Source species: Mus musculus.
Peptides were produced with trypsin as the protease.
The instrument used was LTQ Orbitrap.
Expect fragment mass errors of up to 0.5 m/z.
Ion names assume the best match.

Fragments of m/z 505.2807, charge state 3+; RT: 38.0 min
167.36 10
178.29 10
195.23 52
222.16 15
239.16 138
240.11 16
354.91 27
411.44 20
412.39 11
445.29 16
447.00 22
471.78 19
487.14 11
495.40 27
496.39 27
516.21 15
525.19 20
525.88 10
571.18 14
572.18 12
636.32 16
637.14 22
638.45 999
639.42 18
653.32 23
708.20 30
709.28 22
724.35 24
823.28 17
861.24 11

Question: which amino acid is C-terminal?
R = arginine.

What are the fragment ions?
653.32 = y5 | 724.35 = y6 +A | 525.19 = y9^2 +LLV | 638.45 = y11^2 +PE | 239.16 = b2 +TH

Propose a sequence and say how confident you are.
THPELLVAHAYTR[+6.0201] 0.99